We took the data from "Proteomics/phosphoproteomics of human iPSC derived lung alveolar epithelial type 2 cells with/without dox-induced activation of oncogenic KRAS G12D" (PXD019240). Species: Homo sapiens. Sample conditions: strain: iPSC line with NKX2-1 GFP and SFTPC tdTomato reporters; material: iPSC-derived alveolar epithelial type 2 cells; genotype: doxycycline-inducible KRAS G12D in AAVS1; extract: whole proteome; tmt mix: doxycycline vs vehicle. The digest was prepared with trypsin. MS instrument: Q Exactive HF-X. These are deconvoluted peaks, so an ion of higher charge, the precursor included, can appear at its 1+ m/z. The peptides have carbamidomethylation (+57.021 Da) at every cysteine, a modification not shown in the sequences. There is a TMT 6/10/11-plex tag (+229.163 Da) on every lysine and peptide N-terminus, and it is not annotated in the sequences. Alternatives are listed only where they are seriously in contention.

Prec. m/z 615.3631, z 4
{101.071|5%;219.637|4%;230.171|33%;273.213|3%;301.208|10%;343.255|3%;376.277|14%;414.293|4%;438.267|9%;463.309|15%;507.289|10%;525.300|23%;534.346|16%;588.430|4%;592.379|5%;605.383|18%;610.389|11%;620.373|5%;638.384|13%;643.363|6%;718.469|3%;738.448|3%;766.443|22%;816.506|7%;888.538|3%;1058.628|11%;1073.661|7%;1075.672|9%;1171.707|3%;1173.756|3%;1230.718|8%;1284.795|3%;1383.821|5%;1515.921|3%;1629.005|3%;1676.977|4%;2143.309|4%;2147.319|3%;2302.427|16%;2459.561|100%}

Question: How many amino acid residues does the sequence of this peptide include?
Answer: Number of residues: 16.

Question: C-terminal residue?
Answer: Lysine (K)

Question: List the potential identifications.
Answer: AHSIQIM(+15.99)KVEEIAASK
Match probability: 99%

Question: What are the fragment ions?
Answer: 101.071 -> imm Q, 219.637 -> b2(2+), 230.171 -> whole tag, 273.213 -> a1, 301.208 -> b1, 376.277 -> y1, 438.267 -> b2, 463.309 -> y2, 507.289 -> b3-18, 525.300 -> b3, 534.346 -> y3, 605.383 -> y4, 610.389 -> a4, 620.373 -> b4-18, 638.384 -> b4, 718.469 -> y5, 738.448 -> a5, 766.443 -> b5, 1383.821 -> b8, 1515.921 -> y10-64, 1629.005 -> y11-64, 1676.977 -> b11-64

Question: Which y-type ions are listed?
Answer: y1, y2, y3, y4 and y5.